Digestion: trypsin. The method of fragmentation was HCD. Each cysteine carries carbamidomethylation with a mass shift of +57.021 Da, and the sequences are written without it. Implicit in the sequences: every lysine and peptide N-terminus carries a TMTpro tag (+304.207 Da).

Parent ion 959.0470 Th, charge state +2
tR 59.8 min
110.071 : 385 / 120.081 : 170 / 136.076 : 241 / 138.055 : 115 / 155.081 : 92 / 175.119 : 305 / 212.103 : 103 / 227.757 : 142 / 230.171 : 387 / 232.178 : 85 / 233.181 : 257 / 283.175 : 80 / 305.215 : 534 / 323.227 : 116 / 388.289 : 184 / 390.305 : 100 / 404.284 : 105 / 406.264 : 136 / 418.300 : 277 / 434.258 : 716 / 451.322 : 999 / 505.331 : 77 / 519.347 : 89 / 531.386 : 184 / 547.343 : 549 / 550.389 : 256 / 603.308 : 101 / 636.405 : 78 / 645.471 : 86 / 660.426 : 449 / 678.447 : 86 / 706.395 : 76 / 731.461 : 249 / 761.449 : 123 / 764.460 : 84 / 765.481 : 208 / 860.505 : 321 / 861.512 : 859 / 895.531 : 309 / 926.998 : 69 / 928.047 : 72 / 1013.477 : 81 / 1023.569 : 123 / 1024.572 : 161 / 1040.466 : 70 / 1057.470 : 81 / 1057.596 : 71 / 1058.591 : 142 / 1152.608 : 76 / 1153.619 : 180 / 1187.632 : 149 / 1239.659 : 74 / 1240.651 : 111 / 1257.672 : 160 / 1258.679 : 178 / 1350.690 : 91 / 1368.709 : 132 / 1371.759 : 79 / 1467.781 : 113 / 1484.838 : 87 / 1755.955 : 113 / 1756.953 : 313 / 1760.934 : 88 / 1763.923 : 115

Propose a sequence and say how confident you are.
EIIAEYESQVK, probability 0.99

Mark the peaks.
451.322 is y1; 434.258 is b1; 547.343 is b2; 305.215 is intact tag; 660.426 is b3; 860.505 is b5; 550.389 is y2; 731.461 is b4; 136.076 is immonium Y; 765.481 is y4; 1258.679 is y8 13C; 1257.672 is y8; 406.264 is a1; 1023.569 is b6; 1240.651 is y8-NH3; 1350.690 is b9-NH3; 519.347 is a2; 678.447 is y3; 1152.608 is b7; 1057.596 is y6